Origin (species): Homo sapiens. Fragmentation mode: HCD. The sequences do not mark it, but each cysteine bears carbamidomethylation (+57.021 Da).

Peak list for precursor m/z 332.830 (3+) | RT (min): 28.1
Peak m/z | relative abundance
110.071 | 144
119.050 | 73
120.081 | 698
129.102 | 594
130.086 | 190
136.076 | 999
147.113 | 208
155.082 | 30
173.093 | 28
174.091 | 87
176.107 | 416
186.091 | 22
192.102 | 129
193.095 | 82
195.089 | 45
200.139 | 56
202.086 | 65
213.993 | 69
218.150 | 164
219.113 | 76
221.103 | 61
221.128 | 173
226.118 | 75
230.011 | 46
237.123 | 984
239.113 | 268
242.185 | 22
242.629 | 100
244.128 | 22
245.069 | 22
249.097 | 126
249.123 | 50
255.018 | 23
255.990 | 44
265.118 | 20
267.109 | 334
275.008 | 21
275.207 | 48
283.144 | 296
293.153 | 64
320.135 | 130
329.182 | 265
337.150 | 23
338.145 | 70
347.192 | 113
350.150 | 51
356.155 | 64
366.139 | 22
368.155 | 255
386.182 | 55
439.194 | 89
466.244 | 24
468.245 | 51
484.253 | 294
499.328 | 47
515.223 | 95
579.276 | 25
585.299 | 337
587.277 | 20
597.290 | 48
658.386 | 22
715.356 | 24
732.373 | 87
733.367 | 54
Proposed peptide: TYFTHEAK - 99%
Modifications: none | Molecular formula: C46H65N11O14 | Protein's organism: Homo sapiens | Neutral mass: 995.468 Da | Order taken from the database: T1-Y2
Annotated peaks: 147.113 y1, 218.150 y2, 347.192 y3, 484.253 y4, 242.629 y4(2+), 585.299 y5, 293.153 y5(2+), 732.373 y6, 265.118 b2, 129.102 y1-H2O, 130.086 y1-NH3, 200.139 y2-H2O, 329.182 y3-H2O, 466.244 y4-H2O, 237.123 a2, 221.103 internal TH-H2O, 221.128 internal FT-CO, 239.113 internal TH, 249.097 internal HE-H2O, 249.123 internal FT, 267.109 internal HE, 320.135 internal HEA-H2O, 338.145 internal HEA, 368.155 internal THE, 386.182 internal FTH, 439.194 internal THEA, 515.223 internal FTHE, 110.071 H immonium, 120.081 F immonium, 136.076 Y immonium